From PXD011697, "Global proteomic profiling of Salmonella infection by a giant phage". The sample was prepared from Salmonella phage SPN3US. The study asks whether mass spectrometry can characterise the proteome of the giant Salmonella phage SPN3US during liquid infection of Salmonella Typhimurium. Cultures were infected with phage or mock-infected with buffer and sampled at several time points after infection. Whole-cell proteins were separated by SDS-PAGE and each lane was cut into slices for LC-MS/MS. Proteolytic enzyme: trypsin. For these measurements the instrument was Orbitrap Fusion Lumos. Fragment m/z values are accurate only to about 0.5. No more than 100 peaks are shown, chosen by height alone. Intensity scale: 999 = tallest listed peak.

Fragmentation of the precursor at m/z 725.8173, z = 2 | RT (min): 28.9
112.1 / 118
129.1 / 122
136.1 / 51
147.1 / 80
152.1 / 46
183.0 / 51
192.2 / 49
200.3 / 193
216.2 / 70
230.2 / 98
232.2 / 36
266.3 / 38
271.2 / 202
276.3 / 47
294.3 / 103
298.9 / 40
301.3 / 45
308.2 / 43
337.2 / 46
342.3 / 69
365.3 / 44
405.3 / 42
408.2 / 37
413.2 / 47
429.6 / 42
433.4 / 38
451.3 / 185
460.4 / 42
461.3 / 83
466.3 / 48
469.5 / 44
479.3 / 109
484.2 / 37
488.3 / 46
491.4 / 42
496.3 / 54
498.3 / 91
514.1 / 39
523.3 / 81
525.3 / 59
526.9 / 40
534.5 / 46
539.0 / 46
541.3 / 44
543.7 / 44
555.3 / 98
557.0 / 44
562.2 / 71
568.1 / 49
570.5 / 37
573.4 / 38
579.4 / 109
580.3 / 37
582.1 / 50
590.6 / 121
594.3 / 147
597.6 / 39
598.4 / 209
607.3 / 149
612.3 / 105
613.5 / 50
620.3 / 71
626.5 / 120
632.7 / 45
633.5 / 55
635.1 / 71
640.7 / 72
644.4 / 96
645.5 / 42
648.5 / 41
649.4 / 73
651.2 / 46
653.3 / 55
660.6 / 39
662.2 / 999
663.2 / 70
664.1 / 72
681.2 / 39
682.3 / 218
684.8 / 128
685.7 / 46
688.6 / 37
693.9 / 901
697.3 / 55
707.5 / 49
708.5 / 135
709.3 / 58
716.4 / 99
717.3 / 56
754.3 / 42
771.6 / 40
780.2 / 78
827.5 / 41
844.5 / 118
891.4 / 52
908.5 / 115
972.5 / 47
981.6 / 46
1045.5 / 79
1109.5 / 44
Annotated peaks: y1+ = 147.1; y2+ = 294.3; y3+ = 365.3; y4+ = 525.3; y6+ = 697.3; y7+ = 844.5; y8+ = 972.5; y9+ = 1109.5; y9++ = 555.3; b2+ = 200.3; b3+ = 271.2; b4+ = 342.3; b5+ = 479.3; b6+ = 607.3; y1-H2O+ = 129.1; y2-H2O+ = 276.3; b5-H2O+ = 461.3; b9-H2O+ = 908.5; a5+ = 451.3; a6+ or b11++ = 579.4; y5+ or y11++ = 626.5
Assignment: AQAAHQM[Oxidation]ATC[Carbamidomethyl]AM[Oxidation]K
Reliability: confident
Other possibilities: none
Calculated monoisotopic mass: 1449.6163 Da
Matched intensity: 24%
Cleavages seen: 10 of 12
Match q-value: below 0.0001